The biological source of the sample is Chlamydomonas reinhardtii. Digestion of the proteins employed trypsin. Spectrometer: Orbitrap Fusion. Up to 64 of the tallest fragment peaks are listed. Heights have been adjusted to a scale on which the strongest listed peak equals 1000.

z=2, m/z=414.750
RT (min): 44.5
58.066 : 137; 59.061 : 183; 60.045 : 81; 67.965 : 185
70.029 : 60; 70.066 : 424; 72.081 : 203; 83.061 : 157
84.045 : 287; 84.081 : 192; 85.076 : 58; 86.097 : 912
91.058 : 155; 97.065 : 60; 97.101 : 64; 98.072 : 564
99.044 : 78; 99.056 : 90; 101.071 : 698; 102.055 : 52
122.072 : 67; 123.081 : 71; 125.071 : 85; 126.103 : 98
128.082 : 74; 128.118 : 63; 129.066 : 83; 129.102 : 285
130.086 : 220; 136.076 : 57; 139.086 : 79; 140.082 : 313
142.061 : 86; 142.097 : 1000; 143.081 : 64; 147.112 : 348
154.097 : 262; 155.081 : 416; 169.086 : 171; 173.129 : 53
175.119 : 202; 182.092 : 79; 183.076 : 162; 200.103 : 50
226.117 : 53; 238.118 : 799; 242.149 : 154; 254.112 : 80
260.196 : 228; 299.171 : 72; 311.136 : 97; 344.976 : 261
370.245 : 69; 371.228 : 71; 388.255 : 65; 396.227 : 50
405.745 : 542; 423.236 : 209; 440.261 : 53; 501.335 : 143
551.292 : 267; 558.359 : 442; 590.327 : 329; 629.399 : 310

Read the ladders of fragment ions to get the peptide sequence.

Given a precursor m/z of 414.750 and a charge of 2+, the neutral mass equals 827.485 Da.

y series, read from the C-terminus, starting from water plus a proton (19.018):
y1 147.112: +128.094 = K
y2 260.196: +113.084 = L/I
y3 388.255: +128.059 = Q
y4 501.335: +113.080 = L/I
y5 558.359: +57.024 = G
y6 629.399: +71.040 = A
Last y ion to MH+: 199.09 = perhaps A + Q (order unknown)

Together the steps give [199.09 Da]AGLQLK, with each open stretch written as its mass. L = Leu or Ile.

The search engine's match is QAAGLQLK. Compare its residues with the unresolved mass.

QA accounts for the 199.09 gap (calc. 199.096).
Its calculated mass is 827.487 Da, and the precursor gives 827.485.

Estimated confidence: confident
Peak annotations:
84.05 imm(Q-NH3)
84.08 imm(K-NH3)
86.10 imm(L/I)
101.07 a1
129.10 y1-H2O
130.09 y1-NH3
147.11 y1
182.09 b2-H2O
183.08 b2-NH3
200.10 b2
242.15 internal AGL
254.11 b3-NH3
260.20 y2
299.17 internal GLQ
311.14 b4-NH3
370.25 y3-H2O
371.23 y3-NH3
388.26 y3
405.75 p-H2O^2
423.24 b5-H2O
501.34 y4
551.29 b6-H2O
558.36 y5
629.40 y6